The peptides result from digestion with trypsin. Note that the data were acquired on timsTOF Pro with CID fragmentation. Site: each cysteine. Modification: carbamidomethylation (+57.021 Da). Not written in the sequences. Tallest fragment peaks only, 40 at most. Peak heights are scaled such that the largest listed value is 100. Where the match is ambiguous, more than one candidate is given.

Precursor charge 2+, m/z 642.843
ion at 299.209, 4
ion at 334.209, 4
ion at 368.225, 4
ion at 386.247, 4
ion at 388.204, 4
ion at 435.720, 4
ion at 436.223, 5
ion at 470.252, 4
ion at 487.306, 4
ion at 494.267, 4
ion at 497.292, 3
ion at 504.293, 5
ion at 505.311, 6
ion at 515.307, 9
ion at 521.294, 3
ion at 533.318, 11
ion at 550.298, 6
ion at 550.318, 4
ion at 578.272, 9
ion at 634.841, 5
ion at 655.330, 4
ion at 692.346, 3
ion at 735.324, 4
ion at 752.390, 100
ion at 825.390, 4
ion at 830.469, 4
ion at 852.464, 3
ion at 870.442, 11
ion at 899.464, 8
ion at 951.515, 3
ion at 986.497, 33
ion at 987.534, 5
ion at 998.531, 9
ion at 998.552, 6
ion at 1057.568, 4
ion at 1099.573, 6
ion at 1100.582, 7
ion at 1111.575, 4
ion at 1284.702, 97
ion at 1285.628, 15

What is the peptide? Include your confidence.
GKLSFPGQTGHR [99%]

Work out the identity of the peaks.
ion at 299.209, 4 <b3>
ion at 334.209, 4 <none>
ion at 368.225, 4 <b4-H2O>
ion at 386.247, 4 <b4>
ion at 388.204, 4 <none>
ion at 435.720, 4 <none>
ion at 436.223, 5 <none>
ion at 470.252, 4 <y4>
ion at 487.306, 4 <none>
ion at 494.267, 4 <none>
ion at 497.292, 3 <none>
ion at 504.293, 5 <none>
ion at 505.311, 6 <none>
ion at 515.307, 9 <b5-H2O>
ion at 521.294, 3 <none>
ion at 533.318, 11 <b5>
ion at 550.298, 6 <y10^2>
ion at 550.318, 4 <none>
ion at 578.272, 9 <PGQTGH internal>
ion at 634.841, 5 <none>
ion at 655.330, 4 <y6>
ion at 692.346, 3 <none>
ion at 735.324, 4 <none>
ion at 752.390, 100 <y7>
ion at 825.390, 4 <none>
ion at 830.469, 4 <none>
ion at 852.464, 3 <none>
ion at 870.442, 11 <none>
ion at 899.464, 8 <y8>
ion at 951.515, 3 <none>
ion at 986.497, 33 <y9>
ion at 987.534, 5 <none>
ion at 998.531, 9 <none>
ion at 998.552, 6 <none>
ion at 1057.568, 4 <none>
ion at 1099.573, 6 <y10>
ion at 1100.582, 7 <y10 isotope>
ion at 1111.575, 4 <none>
ion at 1284.702, 97 <precursor>
ion at 1285.628, 15 <none>

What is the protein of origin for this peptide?
Aspartyl protease family protein 2 (APF2, Q9LNJ3), residues 272 to 283; the same sequence is also encoded elsewhere (other genes: 4).

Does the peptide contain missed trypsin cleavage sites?
Missed after K2; count 1.

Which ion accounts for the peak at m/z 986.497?
mz=986.497; ion=y9; description=the last 9 residues (SFPGQTGHR), charge 1+

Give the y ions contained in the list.
y4, y6, y7, y8, y9 and y10.